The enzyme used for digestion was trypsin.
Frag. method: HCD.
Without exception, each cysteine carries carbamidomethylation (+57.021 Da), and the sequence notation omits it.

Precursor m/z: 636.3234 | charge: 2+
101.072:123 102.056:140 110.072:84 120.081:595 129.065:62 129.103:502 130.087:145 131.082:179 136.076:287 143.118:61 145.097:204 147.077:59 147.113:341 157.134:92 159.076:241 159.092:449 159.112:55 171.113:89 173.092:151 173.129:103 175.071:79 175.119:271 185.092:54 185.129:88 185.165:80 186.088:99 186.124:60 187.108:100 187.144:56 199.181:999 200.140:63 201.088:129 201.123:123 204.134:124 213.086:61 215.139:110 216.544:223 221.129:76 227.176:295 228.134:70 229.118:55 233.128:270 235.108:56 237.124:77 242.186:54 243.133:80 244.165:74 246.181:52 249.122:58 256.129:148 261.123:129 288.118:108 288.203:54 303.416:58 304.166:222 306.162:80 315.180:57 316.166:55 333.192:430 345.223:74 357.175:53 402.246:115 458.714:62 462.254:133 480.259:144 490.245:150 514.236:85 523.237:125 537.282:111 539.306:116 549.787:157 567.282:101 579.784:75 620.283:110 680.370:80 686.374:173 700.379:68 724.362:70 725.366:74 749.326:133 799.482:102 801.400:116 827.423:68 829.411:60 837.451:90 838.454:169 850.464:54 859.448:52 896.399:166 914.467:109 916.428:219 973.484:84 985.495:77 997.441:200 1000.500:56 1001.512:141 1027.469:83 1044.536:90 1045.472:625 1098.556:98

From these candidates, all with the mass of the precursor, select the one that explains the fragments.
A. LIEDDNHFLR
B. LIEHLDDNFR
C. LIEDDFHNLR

C. Per candidate, the matched b and y ions number 10 for A, 7 for B and 12 for C.

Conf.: 99%
Annotated peaks: 102.056 [imm(E)], 110.072 [imm(H)], 120.081 [imm(F)], 175.119 [y1], 199.181 [a2], 227.176 [b2], 288.203 [y2], 402.246 [y3], 458.714 [y7^2], 514.236 [y8-H2O^2], 523.237 [y8^2], 539.306 [y4], 579.784 [y9^2], 686.374 [y5], 801.400 [y6], 916.428 [y7], 1027.469 [y8-H2O], 1045.472 [y8]